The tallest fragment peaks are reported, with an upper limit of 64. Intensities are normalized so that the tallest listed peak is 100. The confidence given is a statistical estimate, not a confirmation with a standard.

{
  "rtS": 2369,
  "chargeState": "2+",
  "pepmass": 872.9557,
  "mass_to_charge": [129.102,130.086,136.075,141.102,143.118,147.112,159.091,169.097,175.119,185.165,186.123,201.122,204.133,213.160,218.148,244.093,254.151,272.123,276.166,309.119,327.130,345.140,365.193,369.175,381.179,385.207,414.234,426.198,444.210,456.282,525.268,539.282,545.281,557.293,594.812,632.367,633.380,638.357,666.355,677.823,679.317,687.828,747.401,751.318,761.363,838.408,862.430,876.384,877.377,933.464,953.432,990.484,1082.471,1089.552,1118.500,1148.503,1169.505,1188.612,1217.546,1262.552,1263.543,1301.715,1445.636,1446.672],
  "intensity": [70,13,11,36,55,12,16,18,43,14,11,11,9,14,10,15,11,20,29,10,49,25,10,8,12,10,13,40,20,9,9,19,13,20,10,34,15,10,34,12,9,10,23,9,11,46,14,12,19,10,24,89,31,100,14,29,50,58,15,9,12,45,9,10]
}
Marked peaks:
ion	m/z
y1	175.119
y2	276.166
y5	632.367
y6	747.401
y7	862.430
y8	933.464
y9	990.484
y10	1089.552
y10^2	545.281
y11	1188.612
y11^2	594.812
y12	1301.715
b3	244.093
b4	345.140
b5	444.210
b6	557.293
b4-18	327.130
b5-18	426.198
b6-18	539.282
b7-18	638.357
internal VL-28	185.165
internal TV	201.122
internal VL	213.160
Ranked matches:
1. GDATVLVVGADDKVETR: very high
Mods: none; Formula: C73H125N21O28; Mass error: -2.0 ppm; Matched intensity: 48%; Backbone bonds with an ion: 12 of 16; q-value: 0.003; Protein: Multidrug efflux pump subunit AcrA (acrA, P0AE07); Protein's organism: Escherichia coli; Observed mass: 1743.897 Da

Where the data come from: This sample is of Escherichia coli origin. Proteins were subjected to digestion with trypsin. Acquired on Q Exactive with HCD.